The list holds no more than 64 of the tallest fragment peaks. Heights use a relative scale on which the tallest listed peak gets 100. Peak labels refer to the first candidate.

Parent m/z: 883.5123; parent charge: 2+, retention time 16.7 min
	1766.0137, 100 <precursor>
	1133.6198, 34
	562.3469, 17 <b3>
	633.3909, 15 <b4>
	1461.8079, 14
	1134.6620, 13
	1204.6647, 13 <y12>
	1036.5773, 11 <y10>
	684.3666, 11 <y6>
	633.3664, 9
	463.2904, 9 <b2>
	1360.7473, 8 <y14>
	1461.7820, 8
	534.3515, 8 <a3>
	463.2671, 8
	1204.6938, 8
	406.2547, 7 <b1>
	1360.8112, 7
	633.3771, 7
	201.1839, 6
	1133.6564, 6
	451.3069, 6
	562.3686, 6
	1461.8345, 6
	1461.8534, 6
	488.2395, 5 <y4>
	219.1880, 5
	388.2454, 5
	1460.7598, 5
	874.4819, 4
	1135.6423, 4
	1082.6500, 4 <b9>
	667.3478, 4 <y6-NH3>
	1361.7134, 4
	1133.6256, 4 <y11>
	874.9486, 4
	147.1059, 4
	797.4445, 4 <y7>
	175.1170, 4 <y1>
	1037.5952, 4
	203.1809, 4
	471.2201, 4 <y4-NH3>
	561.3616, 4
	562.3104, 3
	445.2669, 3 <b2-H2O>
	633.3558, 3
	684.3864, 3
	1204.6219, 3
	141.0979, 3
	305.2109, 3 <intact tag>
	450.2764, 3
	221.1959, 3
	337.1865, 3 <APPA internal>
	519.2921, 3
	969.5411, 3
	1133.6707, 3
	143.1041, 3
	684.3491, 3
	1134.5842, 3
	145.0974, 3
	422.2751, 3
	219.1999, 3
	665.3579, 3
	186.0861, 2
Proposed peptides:
- (itraq8)-TGVAPPAAIPVPSER (high, 99%)
Modified residues: an iTRAQ 8-plex tag on the N-terminus
Chemical formula: C72[13C]7H132N21[15N]O23
Mass error: +3.4 ppm
Explained intensity: 50%
Backbone bonds with an ion: 9 of 14
Source protein: SKI-interacting protein SKIP SNW domain-containing protein (Ahy_B05g074755, A0A444YZQ5)
Order taken from the database: P6-A8, P10-V11, P12-E14

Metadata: Species: Arachis hypogaea. Experimental condition: run type: fraction series; material: shell; extract: high-pH reversed-phase peptide fraction; itraq channels: mixed treatment conditions. The digest was prepared with trypsin. Tandem mass spectra were obtained on TripleTOF 5600.